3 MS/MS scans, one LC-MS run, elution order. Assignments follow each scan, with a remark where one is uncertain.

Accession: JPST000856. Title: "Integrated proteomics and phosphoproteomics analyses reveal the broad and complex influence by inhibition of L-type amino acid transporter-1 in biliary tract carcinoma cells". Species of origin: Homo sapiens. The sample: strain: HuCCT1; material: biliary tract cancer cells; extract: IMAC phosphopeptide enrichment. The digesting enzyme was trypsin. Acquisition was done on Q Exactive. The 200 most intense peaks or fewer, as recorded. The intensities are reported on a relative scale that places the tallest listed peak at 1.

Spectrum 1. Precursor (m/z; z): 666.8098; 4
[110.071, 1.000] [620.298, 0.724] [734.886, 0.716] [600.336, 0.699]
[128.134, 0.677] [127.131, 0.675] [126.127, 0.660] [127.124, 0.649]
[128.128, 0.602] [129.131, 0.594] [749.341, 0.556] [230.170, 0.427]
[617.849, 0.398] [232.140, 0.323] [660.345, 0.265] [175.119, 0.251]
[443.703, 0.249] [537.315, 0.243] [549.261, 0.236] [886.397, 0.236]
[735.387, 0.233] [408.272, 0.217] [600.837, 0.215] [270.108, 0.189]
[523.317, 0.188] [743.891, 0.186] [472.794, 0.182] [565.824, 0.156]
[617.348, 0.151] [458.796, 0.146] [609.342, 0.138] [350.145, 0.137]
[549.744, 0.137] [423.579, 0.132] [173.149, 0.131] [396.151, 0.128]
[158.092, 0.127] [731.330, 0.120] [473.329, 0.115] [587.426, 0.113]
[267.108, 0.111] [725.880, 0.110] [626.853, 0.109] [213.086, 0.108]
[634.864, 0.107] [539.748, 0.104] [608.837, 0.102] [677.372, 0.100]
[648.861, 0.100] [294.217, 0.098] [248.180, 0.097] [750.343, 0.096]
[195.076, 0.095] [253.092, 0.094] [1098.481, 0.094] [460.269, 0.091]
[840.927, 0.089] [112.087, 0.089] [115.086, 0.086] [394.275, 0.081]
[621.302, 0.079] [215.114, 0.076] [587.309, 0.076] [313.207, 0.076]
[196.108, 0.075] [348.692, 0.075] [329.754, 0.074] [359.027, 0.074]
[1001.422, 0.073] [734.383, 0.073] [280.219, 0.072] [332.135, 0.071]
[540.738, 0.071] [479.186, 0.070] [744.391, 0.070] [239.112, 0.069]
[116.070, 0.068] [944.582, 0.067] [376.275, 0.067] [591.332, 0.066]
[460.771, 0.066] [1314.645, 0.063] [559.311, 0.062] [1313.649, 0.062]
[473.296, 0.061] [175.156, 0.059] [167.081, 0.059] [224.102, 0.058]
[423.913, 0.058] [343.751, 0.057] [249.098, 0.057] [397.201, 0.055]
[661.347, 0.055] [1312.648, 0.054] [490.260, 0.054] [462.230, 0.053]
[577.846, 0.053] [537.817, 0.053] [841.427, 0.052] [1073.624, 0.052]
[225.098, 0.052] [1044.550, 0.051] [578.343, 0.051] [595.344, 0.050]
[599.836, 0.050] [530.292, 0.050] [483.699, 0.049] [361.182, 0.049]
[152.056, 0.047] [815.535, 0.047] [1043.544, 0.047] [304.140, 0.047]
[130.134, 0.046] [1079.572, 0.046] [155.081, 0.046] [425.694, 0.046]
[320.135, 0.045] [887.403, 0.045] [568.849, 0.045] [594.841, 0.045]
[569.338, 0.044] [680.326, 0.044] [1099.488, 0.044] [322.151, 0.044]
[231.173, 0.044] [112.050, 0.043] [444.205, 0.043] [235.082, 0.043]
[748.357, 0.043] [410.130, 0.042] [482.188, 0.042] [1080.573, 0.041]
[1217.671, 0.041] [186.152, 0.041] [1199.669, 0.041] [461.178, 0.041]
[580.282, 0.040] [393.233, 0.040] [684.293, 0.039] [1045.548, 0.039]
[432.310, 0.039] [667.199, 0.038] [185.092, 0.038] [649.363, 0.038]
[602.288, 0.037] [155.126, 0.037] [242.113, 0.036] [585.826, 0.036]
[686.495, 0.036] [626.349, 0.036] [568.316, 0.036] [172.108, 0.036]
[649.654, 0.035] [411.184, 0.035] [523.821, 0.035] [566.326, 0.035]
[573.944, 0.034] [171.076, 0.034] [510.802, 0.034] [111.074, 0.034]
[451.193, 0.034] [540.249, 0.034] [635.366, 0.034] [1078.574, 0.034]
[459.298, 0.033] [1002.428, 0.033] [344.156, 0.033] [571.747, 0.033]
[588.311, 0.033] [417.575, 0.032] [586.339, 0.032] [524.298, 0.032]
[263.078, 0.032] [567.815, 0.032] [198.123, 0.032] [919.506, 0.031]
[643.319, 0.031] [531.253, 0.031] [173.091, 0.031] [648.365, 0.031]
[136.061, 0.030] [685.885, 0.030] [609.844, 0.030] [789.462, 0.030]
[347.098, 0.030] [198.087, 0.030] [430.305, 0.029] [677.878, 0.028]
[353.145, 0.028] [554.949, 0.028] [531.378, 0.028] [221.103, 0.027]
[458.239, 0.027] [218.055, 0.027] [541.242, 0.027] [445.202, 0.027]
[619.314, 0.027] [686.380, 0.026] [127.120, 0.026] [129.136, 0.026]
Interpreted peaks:
  110.071 imm(H)
  111.074 imm(H) isotope
  112.087 imm(R-NH3)
  126.127 reporter ion
  127.120 reporter ion
  127.124 reporter ion
  127.131 reporter ion
  128.128 reporter ion
  128.134 reporter ion
  129.131 reporter ion
  129.136 reporter ion
  130.134 reporter ion
  158.092 y(1)-NH3
  175.119 y(1)
  215.114 y(2)-NH3
  224.102 int(GSP-H2O)
  230.170 intact tag
  231.173 intact tag isotope
  232.140 y(2)
  242.113 int(GSP)
  270.108 int(PGD)
  294.217 b(1) 2+
  343.751 b(2) 2+
  344.156 y(3)-NH3
  350.145 int(PDH)
  361.182 y(3)
  408.272 b(3) 2+
  445.202 y(4)-NH3
  462.230 y(4)
  472.794 b(4) 2+
  473.296 b(4) 2+ isotope
  479.186 int(PDHE)
  482.188 int(PGDPD)
  531.253 y(5)-H3PO4
  537.315 b(5) 2+
  537.817 b(5) 2+ isotope
  540.738 y(10)-H3PO4 2+
  541.242 y(10)-H3PO4 2+ isotope
  565.824 b(6) 2+
  566.326 b(6) 2+ isotope
  587.426 b(1)
  600.336 b(7)-H2O 2+
  600.837 b(7)-H2O 2+ isotope
  602.288 y(6)-H3PO4
  609.342 b(7) 2+
  609.844 b(7) 2+ isotope
  648.861 b(8)-H2O 2+
  649.363 b(8)-H2O 2+ isotope
  677.372 b(9)-H2O 2+
  677.878 b(9)-H2O 2+ isotope
  686.495 b(2)
  731.330 y(7)-H3PO4
  734.886 b(10)-H2O 2+
  735.387 b(10)-H2O 2+ isotope
  743.891 b(10) 2+
  744.391 b(10) 2+ isotope
  815.535 b(3)
  840.927 b(12)-H2O 2+
  841.427 b(12)-H2O 2+ isotope
  944.582 b(4)
  1073.624 b(5)
  1199.669 b(7)-H2O
  1217.671 b(7)
Suggested sequence: (tmt)-K(tmt)VEEEGSPGDPDHEAS(ph)TQ(deam)GR
Probability correct: 70%
Alternative assignments: (tmt)-K(tmt)VEEEGS(ph)PGDPDHEASTQGR with an M+1 precursor [15%]

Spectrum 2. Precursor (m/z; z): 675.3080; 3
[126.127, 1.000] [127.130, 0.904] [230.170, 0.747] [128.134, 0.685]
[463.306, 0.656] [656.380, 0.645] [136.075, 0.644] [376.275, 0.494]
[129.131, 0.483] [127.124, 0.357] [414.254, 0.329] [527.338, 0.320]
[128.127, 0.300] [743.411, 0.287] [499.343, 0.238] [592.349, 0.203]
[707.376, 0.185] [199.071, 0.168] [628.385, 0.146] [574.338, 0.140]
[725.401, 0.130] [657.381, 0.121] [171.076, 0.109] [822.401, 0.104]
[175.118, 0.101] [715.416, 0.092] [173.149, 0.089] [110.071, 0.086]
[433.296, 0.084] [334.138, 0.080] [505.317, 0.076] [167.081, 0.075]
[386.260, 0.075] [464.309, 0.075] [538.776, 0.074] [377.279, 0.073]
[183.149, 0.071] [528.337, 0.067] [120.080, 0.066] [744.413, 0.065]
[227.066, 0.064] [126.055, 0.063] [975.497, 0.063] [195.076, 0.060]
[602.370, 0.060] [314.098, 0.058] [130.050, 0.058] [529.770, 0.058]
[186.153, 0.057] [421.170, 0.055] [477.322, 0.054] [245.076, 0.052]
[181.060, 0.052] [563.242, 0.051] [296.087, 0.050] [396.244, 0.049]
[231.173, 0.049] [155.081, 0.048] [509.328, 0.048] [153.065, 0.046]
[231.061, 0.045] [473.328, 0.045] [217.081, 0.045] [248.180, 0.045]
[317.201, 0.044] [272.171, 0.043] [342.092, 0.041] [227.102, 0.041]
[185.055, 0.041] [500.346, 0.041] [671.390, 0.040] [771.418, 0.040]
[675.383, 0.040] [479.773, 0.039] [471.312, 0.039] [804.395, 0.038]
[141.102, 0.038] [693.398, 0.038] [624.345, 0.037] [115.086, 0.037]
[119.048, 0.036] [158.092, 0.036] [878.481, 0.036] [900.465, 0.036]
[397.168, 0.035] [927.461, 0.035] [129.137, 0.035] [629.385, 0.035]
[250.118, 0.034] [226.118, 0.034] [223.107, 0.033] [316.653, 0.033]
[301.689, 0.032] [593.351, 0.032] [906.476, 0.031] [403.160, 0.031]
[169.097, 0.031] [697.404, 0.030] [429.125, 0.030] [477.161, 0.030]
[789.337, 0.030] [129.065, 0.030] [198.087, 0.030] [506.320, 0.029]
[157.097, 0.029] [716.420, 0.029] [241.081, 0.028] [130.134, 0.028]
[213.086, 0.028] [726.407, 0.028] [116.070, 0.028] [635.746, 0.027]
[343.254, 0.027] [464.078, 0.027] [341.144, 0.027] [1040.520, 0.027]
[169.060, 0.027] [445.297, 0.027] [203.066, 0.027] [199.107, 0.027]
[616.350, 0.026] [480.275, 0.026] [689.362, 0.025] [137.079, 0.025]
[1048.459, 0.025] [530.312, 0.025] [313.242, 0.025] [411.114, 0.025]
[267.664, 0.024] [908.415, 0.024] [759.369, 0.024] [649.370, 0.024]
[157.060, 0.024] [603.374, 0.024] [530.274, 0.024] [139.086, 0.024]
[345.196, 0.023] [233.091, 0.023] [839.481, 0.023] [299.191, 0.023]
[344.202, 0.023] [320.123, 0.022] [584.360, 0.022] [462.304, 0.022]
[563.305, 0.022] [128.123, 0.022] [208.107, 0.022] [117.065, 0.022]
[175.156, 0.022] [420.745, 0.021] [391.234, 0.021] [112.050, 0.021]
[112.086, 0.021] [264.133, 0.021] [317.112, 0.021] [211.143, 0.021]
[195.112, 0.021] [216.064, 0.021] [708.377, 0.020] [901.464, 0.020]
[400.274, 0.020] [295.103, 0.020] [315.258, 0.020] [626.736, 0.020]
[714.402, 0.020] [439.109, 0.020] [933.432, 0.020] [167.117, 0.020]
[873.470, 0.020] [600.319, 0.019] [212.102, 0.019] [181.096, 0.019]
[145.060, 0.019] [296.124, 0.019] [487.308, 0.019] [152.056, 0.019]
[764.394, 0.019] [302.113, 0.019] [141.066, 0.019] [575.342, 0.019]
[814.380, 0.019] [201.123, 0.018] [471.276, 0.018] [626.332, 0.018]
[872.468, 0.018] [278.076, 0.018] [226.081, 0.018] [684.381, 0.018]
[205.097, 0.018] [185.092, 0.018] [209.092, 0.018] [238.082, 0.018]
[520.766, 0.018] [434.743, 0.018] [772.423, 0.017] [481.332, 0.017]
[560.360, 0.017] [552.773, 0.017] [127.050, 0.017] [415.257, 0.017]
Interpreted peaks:
  126.127 reporter ion
  127.124 reporter ion
  127.130 reporter ion
  128.123 reporter ion
  128.127 reporter ion
  128.134 reporter ion
  129.131 reporter ion
  129.137 reporter ion
  130.134 reporter ion
  136.075 imm(Y)
  137.079 imm(Y) isotope
  199.071 int(ES-H2O)
  201.123 int(SI)
  203.066 int(DD-CO)
  217.081 int(ES)
  227.066 int(ED-H2O)
  230.170 intact tag
  231.061 int(DD)
  231.173 intact tag isotope
  245.076 int(ED)
  376.275 y(1)
  377.279 y(1) isotope
  386.260 a(2)
  396.244 b(2)-H2O
  414.254 b(2)
  415.257 b(2) isotope
  445.297 y(2)-H2O
  463.306 y(2)
  464.309 y(2) isotope
  499.343 a(3)
  500.346 a(3) isotope
  509.328 b(3)-H2O
  527.338 b(3)
  528.337 b(3) isotope
  574.338 y(3)-H2O
  575.342 y(3)-H2O isotope
  592.349 y(3)
  593.351 y(3) isotope
  628.385 a(4)
  629.385 a(4) isotope
  656.380 b(4)
  657.381 b(4) isotope
  689.362 y(4)-H2O
  707.376 y(4)
  708.377 y(4) isotope
  715.416 a(5)
  716.420 a(5) isotope
  725.401 b(5)-H2O
  726.407 b(5)-H2O isotope
  743.411 b(5)
  744.413 b(5) isotope
  804.395 y(5)-H2O
  822.401 y(5)
  878.481 a(6)
  906.476 b(6)
  933.432 y(6)-H2O
  975.497 b(7)-H3PO4
Suggested sequence: (tmt)-PSIESYS(ph)EDDESK(tmt)
Probability correct: 99%
Intensity explained: 69%
Bond coverage: 10 of 12
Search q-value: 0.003
Residues the ladder does not order: P1-S2, S7-E8

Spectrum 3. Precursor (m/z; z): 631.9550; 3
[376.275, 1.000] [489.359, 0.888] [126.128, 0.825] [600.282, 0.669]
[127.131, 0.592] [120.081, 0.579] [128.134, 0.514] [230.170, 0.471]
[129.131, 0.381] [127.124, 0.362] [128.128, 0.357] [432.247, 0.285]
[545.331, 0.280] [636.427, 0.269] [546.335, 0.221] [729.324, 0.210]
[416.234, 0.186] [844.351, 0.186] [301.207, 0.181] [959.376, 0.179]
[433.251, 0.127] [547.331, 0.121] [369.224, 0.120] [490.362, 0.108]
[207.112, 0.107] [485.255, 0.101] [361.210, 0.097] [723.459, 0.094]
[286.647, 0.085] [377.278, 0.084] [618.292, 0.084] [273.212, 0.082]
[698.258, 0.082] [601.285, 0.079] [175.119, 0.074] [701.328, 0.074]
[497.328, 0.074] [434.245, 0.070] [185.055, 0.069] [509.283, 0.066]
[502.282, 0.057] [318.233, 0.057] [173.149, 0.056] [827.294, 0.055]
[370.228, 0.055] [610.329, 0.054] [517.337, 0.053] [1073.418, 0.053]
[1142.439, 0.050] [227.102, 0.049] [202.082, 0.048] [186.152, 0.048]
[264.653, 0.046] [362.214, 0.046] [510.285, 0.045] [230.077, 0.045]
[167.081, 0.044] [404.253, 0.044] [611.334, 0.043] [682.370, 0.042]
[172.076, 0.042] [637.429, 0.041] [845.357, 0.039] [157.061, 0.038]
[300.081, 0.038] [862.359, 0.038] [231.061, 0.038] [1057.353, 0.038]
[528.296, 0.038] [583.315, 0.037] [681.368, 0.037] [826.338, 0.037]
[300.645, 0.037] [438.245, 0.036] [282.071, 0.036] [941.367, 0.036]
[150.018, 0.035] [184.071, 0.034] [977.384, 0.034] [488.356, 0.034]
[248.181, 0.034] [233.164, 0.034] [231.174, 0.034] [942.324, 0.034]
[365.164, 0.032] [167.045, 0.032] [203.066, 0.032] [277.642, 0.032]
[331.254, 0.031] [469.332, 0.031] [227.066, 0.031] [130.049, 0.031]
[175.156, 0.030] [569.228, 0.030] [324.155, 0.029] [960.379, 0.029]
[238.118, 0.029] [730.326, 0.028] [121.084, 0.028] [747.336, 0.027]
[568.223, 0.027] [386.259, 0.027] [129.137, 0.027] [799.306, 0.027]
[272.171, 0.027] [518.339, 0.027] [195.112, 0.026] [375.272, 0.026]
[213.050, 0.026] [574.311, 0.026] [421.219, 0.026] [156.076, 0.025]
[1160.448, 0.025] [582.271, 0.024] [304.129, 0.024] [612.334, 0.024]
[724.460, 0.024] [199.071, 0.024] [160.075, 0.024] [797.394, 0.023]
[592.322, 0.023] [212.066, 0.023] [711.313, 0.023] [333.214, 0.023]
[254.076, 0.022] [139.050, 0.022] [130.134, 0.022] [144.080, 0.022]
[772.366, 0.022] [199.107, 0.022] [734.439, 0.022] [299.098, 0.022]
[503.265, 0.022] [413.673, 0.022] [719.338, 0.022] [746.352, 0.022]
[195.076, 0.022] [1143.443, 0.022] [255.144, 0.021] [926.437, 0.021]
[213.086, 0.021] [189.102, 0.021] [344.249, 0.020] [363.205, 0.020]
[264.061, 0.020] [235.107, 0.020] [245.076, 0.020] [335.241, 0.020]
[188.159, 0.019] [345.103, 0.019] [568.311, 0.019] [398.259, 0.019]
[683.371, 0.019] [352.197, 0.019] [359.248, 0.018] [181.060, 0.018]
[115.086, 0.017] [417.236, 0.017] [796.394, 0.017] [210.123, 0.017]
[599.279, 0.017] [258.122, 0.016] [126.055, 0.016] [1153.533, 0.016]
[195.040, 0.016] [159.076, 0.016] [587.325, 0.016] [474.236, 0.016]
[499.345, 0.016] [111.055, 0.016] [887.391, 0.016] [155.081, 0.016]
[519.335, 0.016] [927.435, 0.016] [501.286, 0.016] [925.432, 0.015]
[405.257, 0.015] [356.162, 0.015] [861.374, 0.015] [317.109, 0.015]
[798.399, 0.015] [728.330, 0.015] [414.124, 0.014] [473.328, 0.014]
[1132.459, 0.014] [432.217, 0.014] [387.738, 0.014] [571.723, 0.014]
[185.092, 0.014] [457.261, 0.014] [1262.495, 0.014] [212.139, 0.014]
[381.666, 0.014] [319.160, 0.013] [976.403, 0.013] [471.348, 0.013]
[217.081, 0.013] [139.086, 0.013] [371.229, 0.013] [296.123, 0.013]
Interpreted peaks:
  120.081 imm(F)
  121.084 imm(F) isotope
  126.128 reporter ion
  127.124 reporter ion
  127.131 reporter ion
  128.128 reporter ion
  128.134 reporter ion
  129.131 reporter ion
  129.137 reporter ion
  130.134 reporter ion
  184.071 int(NS-H2O)
  202.082 int(NS)
  203.066 int(DD-CO)
  207.112 int(SF-CO)
  217.081 int(DE-CO)
  227.066 int(DE-H2O)
  230.077 int(DN)
  230.170 intact tag
  231.061 int(DD)
  231.174 intact tag isotope
  235.107 int(SF)
  245.076 int(DE)
  273.212 a(1)
  299.098 int(DNS-H2O)
  301.207 b(1)
  317.109 int(DNS)
  345.103 int(DDN)
  359.248 y(1)-NH3
  376.275 y(1)
  377.278 y(1) isotope
  416.234 b(2)
  417.236 b(2) isotope
  471.348 y(2)-H2O
  485.255 b(3)-H3PO4
  489.359 y(2)
  490.362 y(2) isotope
  600.282 b(4)-H3PO4
  601.285 b(4)-H3PO4 isotope
  636.427 y(3)
  637.429 y(3) isotope
  698.258 b(4)
  723.459 y(4)
  724.460 y(4) isotope
  729.324 b(5)-H3PO4
  730.326 b(5)-H3PO4 isotope
  799.306 a(5)
  827.294 b(5)
  844.351 b(6)-H3PO4
  845.357 b(6)-H3PO4 isotope
  942.324 b(6)
  959.376 b(7)-H3PO4
  960.379 b(7)-H3PO4 isotope
  1057.353 b(7)
  1073.418 b(8)-H3PO4
  1160.448 b(9)-H3PO4
Suggested sequence: (tmt)-ADS(ph)DEDDNSFLK(tmt)
Probability correct: 99%
Intensity explained: 64%
Bond coverage: 10 of 11
Residues the ladder does not order: S3-D4